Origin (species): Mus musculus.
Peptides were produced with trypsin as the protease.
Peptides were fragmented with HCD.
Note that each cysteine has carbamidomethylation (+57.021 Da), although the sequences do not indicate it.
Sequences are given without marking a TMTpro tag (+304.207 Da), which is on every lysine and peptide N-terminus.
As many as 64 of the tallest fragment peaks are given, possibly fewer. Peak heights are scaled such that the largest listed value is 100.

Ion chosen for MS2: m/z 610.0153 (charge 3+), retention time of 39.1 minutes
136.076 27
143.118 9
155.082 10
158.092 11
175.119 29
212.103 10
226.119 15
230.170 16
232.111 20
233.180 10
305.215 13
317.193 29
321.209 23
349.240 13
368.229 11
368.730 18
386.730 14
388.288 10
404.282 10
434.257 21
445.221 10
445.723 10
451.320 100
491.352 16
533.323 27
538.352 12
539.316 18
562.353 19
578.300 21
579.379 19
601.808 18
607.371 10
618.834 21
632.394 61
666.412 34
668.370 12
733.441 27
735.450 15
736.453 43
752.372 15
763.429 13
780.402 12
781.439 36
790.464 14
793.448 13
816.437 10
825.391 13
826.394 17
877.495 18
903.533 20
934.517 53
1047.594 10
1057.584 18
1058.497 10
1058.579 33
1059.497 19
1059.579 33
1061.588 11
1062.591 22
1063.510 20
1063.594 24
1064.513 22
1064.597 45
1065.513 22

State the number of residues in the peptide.
Number of residues: 12.

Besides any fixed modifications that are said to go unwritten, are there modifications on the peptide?
Negative.

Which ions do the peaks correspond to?
451.320  y1 +K
579.379  y2 +Q
666.412  y3 +S
781.439  y4 +D
434.257  b1 +E
533.323  b2 +V
632.394  b3 +V
733.441  b4 +T
790.464  b5 +G
877.495  b6 +S
934.517  b7 +G
1047.594  b8 +L
562.353  y2-NH3
763.429  y4-H2O
305.215  intact tag

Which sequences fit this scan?
1. EVVTGSGLDSQK: 99%

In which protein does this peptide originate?
Cytoplasmic FMR1-interacting protein 2 (Cyfip2, Q5SQX6), residues 370 to 381.

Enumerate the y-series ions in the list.
y1, y2, y3 and y4.

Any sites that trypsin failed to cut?
No site was missed.

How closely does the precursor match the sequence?
The m/z should be 610.0151 in theory, so the error is +0.3 ppm.